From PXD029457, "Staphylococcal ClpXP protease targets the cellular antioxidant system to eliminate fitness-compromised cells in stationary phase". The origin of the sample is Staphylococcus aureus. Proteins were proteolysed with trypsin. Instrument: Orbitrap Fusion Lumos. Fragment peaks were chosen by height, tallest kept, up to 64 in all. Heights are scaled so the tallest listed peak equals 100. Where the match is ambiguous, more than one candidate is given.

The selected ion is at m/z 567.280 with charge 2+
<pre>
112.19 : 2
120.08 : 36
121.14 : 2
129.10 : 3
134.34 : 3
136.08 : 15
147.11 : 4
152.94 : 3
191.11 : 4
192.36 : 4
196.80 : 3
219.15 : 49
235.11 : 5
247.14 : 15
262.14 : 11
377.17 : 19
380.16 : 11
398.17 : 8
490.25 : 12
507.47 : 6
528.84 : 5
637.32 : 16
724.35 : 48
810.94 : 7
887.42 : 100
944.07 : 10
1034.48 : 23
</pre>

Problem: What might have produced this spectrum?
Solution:
- VFYSFIDDK, 99%

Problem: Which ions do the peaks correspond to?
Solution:
ion	m/z
y1	147.11
y2	262.14
y3	377.17
y4	490.25
y5	637.32
y6	724.35
y7	887.42
y8	1034.48
b2	247.14
y1-18	129.10
a2	219.15
internal SF	235.11
internal FYS-18	380.16
internal FYS	398.17
immonium F	120.08
immonium Y	136.08

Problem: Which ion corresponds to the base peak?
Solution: The peak at m/z 887.42 comes from y7, that is, the last 7 residues (YSFIDDK), charge 1+.